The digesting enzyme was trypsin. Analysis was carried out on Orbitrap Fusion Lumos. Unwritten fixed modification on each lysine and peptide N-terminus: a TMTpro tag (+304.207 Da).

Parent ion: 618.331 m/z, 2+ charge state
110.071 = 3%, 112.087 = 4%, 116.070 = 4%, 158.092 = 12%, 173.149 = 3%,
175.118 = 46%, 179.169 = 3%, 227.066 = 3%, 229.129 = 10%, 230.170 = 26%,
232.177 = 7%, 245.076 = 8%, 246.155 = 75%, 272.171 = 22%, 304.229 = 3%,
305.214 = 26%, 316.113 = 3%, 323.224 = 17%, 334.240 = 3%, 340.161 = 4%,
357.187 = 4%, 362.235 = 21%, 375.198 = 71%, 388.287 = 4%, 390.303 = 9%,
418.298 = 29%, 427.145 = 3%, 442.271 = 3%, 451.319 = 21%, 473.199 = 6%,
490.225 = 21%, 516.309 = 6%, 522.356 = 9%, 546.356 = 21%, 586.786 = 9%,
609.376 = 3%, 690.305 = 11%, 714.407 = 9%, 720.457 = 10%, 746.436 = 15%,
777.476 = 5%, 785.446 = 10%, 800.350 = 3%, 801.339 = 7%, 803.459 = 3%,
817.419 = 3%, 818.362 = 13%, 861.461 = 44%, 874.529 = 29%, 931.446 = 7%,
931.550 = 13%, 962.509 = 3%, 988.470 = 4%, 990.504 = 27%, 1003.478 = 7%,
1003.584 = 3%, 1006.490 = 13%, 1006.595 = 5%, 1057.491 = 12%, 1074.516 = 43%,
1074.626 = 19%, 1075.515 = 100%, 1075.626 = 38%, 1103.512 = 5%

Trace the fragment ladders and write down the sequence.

The precursor appears at m/z 618.331 with charge 2+; its neutral mass is 1234.647 Da.

y ions read from the C-terminal end; the starting point is water plus a proton (19.018):
y1 175.118: +156.100 = R
y2 246.155: +71.037 = A
y3 375.198: +129.043 = E
y4 490.225: +115.027 = D
y6 690.305: +200.080 = possibly A + E, or C + P
y7 818.362: +128.057 = Q
Spacing between the final y ion and MH+: 417.29 = L/I with the terminal +304.21

From a start of one proton (1.007), the b ions read from the N-terminal end:
b1 418.298: +417.291 = L/I with the terminal +304.21
b2 546.356: +128.058 = Q
b4 746.436: +200.080 = possibly A + E, or C + P
b5 861.461: +115.025 = D
b6 990.504: +129.043 = E
Delta (MH+ - H2O - last b): 227.14 = possibly A + R, or L/I + N, or Q + V

Result: LQ(200.080 Da)DEAR, incomplete where a mass is shown. L is written for L/I.

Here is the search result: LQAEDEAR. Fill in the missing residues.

- AE: calculated 200.080, observed 200.080
The whole peptide comes to 1234.648 Da, against 1234.647 measured.

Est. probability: 99%
Identified fragments: 112.087 -> imm(R-NH3); 158.092 -> y1-NH3; 175.118 -> y1; 227.066 -> internal ED-H2O; 229.129 -> y2-NH3; 245.076 -> internal ED; 246.155 -> y2; 305.214 -> whole tag; 316.113 -> internal AED; 357.187 -> y3-H2O; 375.198 -> y3; 390.303 -> a1; 418.298 -> b1; 473.199 -> y4-NH3; 490.225 -> y4; 546.356 -> b2; 690.305 -> y6; 746.436 -> b4; 800.350 -> y7-H2O; 801.339 -> y7-NH3; 818.362 -> y7; 861.461 -> b5; 962.509 -> a6; 990.504 -> b6